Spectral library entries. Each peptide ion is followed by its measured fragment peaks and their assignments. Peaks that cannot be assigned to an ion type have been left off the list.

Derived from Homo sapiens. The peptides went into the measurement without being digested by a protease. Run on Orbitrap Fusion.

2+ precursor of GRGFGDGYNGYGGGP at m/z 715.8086
m/z 116.070 intensiteit 0.049 "y1"
m/z 136.075 intensiteit 0.025 "immonium Y"
m/z 173.092 intensiteit 0.051 "y2"
m/z 230.114 intensiteit 0.011 "y3"
m/z 269.125 intensiteit 0.010 "y4-H2O"
m/z 287.135 intensiteit 0.017 "y4"
m/z 590.269 intensiteit 0.034 "b6"
m/z 658.277 intensiteit 0.017 "b14++"
m/z 782.358 intensiteit 0.013 "a8"
m/z 810.349 intensiteit 0.013 "b8"
m/z 924.399 intensiteit 0.019 "b9"
m/z 981.416 intensiteit 0.039 "b10"
m/z 1116.487 intensiteit 0.025 "a11"
m/z 1144.474 intensiteit 0.037 "b11"
m/z 1201.492 intensiteit 0.029 "b12"
m/z 1258.521 intensiteit 0.039 "b13"
m/z 1315.538 intensiteit 0.053 "b14"
m/z 1430.607 intensiteit 1.000 "parent"
Conf.: 0.99

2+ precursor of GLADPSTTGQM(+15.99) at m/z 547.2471
m/z 84.044 intensiteit 0.045 "immonium Q-NH3"
m/z 86.097 intensiteit 0.226 "immonium L/I"
m/z 143.118 intensiteit 0.459 "a2"
m/z 166.053 intensiteit 0.282 "y1"
m/z 171.113 intensiteit 0.411 "b2"
m/z 213.087 intensiteit 0.053 "int DP"
m/z 242.150 intensiteit 0.137 "b3"
m/z 276.102 intensiteit 0.070 "y2-H2O"
m/z 277.086 intensiteit 0.072 "y2-NH3"
m/z 334.107 intensiteit 0.060 "y3-NH3"
m/z 351.134 intensiteit 0.077 "y3"
m/z 357.177 intensiteit 0.430 "b4"
m/z 452.181 intensiteit 0.155 "y4"
m/z 541.258 intensiteit 0.048 "b6"
m/z 553.229 intensiteit 0.058 "y5"
m/z 572.266 intensiteit 0.048 "int PSTTGQ"
m/z 624.298 intensiteit 0.048 "b7-H2O"
m/z 640.262 intensiteit 0.047 "y6"
m/z 642.310 intensiteit 0.141 "b7"
m/z 673.314 intensiteit 0.069 "y7-CH4SO"
m/z 720.288 intensiteit 0.079 "y7-NH3"
m/z 737.313 intensiteit 1.000 "y7"
m/z 743.356 intensiteit 0.084 "b8"
m/z 852.339 intensiteit 0.116 "y8"
m/z 928.434 intensiteit 0.271 "b10"
Conf.: 0.99